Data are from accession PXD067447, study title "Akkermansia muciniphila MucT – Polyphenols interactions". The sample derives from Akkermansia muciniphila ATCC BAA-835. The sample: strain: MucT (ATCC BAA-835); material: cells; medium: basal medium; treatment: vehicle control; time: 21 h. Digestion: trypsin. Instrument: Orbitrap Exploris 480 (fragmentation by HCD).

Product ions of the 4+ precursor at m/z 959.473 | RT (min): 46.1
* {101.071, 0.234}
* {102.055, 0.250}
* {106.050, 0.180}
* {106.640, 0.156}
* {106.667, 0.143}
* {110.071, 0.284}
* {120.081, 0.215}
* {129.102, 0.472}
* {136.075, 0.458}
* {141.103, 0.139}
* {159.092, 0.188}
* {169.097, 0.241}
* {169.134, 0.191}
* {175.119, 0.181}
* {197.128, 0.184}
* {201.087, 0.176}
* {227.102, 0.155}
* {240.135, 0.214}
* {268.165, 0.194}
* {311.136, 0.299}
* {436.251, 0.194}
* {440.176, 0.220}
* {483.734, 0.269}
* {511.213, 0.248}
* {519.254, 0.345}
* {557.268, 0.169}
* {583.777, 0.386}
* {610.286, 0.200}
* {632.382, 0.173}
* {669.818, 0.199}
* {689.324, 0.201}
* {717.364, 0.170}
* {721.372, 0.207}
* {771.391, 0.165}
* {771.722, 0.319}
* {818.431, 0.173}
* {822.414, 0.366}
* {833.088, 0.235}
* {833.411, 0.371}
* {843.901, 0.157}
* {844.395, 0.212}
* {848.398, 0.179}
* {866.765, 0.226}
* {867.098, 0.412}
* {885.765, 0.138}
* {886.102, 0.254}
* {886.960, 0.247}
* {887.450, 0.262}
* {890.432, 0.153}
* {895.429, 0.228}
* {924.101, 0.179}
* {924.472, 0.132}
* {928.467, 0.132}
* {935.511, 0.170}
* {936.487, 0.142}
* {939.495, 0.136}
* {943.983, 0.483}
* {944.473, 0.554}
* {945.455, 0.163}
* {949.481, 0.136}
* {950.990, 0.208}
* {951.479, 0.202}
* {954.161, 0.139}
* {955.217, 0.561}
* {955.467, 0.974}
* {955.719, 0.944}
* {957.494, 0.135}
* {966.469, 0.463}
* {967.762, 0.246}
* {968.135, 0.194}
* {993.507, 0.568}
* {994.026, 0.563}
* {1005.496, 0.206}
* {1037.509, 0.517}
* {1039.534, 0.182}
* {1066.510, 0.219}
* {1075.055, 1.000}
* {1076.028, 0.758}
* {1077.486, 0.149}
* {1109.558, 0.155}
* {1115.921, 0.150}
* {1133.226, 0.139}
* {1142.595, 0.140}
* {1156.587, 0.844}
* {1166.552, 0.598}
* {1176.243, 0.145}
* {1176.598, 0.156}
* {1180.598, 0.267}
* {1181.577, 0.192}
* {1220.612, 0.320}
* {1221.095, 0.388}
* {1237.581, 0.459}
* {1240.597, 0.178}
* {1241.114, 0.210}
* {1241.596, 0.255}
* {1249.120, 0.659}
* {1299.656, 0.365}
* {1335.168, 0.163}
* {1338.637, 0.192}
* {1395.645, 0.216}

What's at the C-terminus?
R, arginine.

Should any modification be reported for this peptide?
Yes, it is modified: cyclisation to pyroglutamate on the N-terminus.

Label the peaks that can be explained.
175.12 y1 +R
721.37 y6
822.41 y7 +T
935.51 y8 +L
1180.60 y11 +GGM
818.43 y14^2 +RWL
886.96 y15^2 +H
943.98 y16^2 +N
993.51 y17^2 +V
1075.06 y18^2 +Y
1156.59 y19^2 +Y
771.39 y19^3
1220.61 y20^2 +Q
1249.12 y21^2 +G
833.09 y21^3
1299.66 y22^2 +T
866.77 y22^3
1335.17 y23^2 +A
890.43 y23^3
311.14 b3 +(pyro)-QAQ
440.18 b4 +E
511.21 b5 +A
610.29 b6 +V
895.43 b8 +RE
966.47 b9 +A
483.73 b9^2
1037.51 b10 +A
519.25 b10^2
1166.55 b11 +E
583.78 b11^2
1237.58 b12 +A
1338.64 b13 +T
669.82 b13^2
1395.65 b14 +G
843.90 b16^2 +QY
885.77 b23^3
1240.60 y21-NH3^2
689.32 b14-H2O^2
955.22 prec-NH3^4
201.09 int(EA)
101.07 immonium Q
102.06 immonium E
110.07 immonium H
136.08 immonium Y
159.09 immonium W
771.72 y19^3+i
844.40 b16^2+i
867.10 y22^3+i
886.10 b23^3+i
955.47 prec-NH3^4+i
955.72 prec-NH3^4+2i

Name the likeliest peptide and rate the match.
(pyro)-QAQEAVREAAEATGQYYVNHRWLGGMLTNMSTIR (very likely, 90%)

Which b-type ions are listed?
b3, b4, b5, b6, b8, b9, b10, b11, b12, b13, b14, b16 and b23.